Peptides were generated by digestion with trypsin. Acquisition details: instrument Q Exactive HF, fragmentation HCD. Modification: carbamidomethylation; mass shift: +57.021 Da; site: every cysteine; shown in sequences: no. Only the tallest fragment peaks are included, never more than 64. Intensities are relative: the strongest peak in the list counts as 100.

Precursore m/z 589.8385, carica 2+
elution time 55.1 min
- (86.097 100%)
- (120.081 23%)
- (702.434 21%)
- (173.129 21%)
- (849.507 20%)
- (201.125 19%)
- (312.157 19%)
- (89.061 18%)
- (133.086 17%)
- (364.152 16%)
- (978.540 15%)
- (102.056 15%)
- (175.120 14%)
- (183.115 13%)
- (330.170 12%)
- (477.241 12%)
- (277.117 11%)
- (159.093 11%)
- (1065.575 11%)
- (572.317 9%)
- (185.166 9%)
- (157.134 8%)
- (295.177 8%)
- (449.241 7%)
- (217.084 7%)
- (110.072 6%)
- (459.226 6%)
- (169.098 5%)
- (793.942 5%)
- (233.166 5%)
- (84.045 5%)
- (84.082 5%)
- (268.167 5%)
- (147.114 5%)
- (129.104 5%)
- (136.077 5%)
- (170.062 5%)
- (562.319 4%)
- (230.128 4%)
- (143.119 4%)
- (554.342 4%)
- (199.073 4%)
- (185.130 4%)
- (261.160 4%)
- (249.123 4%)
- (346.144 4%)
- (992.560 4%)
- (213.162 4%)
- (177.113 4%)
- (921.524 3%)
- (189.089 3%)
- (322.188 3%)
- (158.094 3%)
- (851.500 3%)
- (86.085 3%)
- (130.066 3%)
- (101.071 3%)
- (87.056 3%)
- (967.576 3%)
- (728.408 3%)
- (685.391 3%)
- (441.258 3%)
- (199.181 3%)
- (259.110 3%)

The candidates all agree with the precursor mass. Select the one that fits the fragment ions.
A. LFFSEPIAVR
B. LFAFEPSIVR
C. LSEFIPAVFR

C, that is, LSEFIPAVFR.

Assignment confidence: 99%
What each peak is:
ion	m/z
imm E-H2O	84.05
imm L/I	86.10
imm E	102.06
imm F	120.08
y1-NH3	158.09
internal PA	169.10
a2	173.13
y1	175.12
b2-H2O	183.12
internal SE-CO	189.09
internal SE-H2O	199.07
b2	201.13
internal SE	217.08
internal FI-CO	233.17
internal EF-CO	249.12
internal EF-H2O	259.11
internal FI	261.16
internal PAV	268.17
internal EF	277.12
y5++	295.18
b3-H2O	312.16
y2	322.19
b3	330.17
internal SEF-H2O	346.14
internal SEF	364.15
a4	449.24
b4-H2O	459.23
b4	477.24
b5-H2O	572.32
y6	702.43
y7	849.51
y8	978.54
y9	1065.58